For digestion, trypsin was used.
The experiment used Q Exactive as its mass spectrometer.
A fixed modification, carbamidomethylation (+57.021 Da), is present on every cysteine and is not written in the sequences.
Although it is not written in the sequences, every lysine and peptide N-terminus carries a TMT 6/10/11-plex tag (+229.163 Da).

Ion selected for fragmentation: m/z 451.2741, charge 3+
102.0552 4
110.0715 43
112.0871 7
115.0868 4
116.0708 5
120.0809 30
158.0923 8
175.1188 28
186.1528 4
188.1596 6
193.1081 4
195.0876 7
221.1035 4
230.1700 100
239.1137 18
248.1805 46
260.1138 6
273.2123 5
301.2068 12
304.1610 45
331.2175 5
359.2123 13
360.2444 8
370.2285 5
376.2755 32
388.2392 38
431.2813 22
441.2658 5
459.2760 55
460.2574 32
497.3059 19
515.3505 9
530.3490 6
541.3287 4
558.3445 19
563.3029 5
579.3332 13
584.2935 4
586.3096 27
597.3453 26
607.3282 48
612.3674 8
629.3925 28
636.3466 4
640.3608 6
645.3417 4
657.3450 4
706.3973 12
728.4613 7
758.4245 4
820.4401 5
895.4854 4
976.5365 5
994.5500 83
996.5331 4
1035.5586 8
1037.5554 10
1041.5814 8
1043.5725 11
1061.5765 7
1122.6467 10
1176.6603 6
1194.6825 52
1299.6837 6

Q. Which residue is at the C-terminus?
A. Lysine, i.e. K.

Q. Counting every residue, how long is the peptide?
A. 7 residues long.

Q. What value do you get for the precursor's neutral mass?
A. Evaluating 3 × (m/z − 1.00728) gives 1350.800 Da.

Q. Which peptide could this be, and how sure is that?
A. ETFVNRK (99%)

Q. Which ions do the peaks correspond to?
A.
| m/z | ion |
|---|---|
| 102.06 | imm E |
| 112.09 | imm R-NH3 |
| 120.08 | imm F |
| 230.17 | cleaved tag |
| 331.22 | a1 |
| 359.21 | b1 |
| 376.28 | y1 |
| 460.26 | b2 |
| 497.31 | y6²⁺ |
| 515.35 | y2-NH3 |
| 579.33 | a3 |
| 607.33 | b3 |
| 629.39 | y3-NH3 |
| 706.40 | b4 |
| 728.46 | y4-NH3 |
| 820.44 | b5 |
| 976.54 | b6 |

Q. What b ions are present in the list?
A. b1, b2, b3, b4, b5 and b6.

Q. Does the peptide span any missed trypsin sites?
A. The chain stayed uncut after R6, which makes 1.

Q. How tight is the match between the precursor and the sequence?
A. Theory gives m/z 451.2748; the error is then -1.5 ppm.